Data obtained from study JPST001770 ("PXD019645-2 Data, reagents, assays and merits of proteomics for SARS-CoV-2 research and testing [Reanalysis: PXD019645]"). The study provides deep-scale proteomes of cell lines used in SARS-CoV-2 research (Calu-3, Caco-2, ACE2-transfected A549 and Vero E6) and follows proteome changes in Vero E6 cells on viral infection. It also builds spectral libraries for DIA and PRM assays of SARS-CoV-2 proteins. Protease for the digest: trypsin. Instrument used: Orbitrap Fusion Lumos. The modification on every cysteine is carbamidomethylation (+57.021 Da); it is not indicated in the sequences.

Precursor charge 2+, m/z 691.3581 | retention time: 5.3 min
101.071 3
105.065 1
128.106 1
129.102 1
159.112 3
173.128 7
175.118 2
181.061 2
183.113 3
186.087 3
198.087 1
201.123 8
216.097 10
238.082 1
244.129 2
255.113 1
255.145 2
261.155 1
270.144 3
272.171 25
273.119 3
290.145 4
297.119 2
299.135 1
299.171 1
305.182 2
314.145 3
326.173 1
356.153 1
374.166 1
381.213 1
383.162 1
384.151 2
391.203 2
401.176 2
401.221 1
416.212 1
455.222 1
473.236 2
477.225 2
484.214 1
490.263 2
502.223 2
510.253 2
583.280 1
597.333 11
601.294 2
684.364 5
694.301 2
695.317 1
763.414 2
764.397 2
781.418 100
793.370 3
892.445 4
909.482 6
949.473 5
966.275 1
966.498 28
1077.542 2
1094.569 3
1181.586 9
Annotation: imm Q at 101.07 | a2+ at 173.13 | y1+ at 175.12 | b2-H2O+ at 183.11 | internal QG at 186.09 | internal SQ-H2O at 198.09 | b2+ at 201.12 | internal SQ at 216.10 | y2-NH3+ at 255.15 | b3-H2O+ at 270.14 | y2+ at 272.17 | internal SQG at 273.12 | internal QGQ at 314.15 | internal PVE at 326.17 | internal TSQG at 374.17 | internal PSPV at 381.21 | internal SQGQ at 401.18 | b4+ at 416.21 | b5-H2O+ at 455.22 | b5+ at 473.24 | internal PSPVE at 510.25 | b6-H2O+ at 583.28 | y5+ at 597.33 | b6+ at 601.29 | y6+ at 684.36 | y7-H2O+ at 763.41 | y7-NH3+ at 764.40 | y7+ at 781.42 | y8-NH3+ at 892.45 | y8+ at 909.48 | y9-NH3+ at 949.47 | y9+ at 966.50 | y10-NH3+ at 1077.54 | y10+ at 1094.57 | y11+ at 1181.59
Proposed peptide: VTSQGQPSPVEPR
Probability: 99%
Other candidates: none
Modifications: none
Matched intensity: 85%
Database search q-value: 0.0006
Neutral mass: 1380.702 Da
Order not shown by the fragments: V1-T2, P9-E11